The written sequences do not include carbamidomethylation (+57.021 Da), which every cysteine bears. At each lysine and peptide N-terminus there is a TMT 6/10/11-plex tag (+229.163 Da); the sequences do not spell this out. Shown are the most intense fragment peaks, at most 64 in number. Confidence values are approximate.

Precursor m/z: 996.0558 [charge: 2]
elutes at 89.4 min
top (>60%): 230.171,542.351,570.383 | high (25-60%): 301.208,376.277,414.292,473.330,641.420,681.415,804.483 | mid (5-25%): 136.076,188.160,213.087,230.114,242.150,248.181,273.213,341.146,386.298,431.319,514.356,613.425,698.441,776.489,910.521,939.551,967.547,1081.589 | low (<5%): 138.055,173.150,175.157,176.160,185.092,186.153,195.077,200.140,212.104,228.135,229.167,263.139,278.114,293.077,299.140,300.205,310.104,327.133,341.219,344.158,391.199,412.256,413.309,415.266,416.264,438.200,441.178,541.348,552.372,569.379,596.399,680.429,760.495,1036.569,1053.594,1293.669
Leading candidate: AIQVYYNPDQPPK, 99%
Elemental formula: C87[13C]8H145N19[15N]2O25
Matched intensity: 91%
Source protein: Fibrinogen gamma chain (Fgg, Q8VCM7)
Location: 88-100
Measured neutral mass: 1990.097 Da
Order not fixed by the main ion series: P8-D9
Assignments: imm Y = 136.076; int PD-28 = 185.092; int QV-28 = 200.140; int NP = 212.104; int PD = 213.087; int QV = 228.135; whole tag = 230.171; int IQ = 242.150; int VY = 263.139; a1 = 273.213; int YN = 278.114; int YY-28 = 299.140; b1 = 301.208; int YY = 327.133; int PDQ = 341.146; int IQV = 341.219; y1 = 376.277; a2 = 386.298; int QVY = 391.199; b2 = 414.292; int PDQP = 438.200; int YYN = 441.178; y2 = 473.330; a3 = 514.356; b3 = 542.351; y3-18 = 552.372; y3 = 570.383; a4 = 613.425; b4 = 641.420; y4-18 = 680.429; y4-17 = 681.415; y4 = 698.441; a5 = 776.489; b5 = 804.483; y6 = 910.521; a6 = 939.551; b6 = 967.547; a7 = 1053.594; b7 = 1081.589; b9 = 1293.669

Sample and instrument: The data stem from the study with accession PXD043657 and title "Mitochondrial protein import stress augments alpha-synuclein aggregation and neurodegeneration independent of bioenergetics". Source organism: Mus musculus. Experimental condition: material: spinal cord, Triton X-100 insoluble fraction; extract: 0.5% Triton X-100 insoluble fraction. Peptides were generated by digestion with trypsin. The mass spectrometer was Orbitrap Fusion Lumos.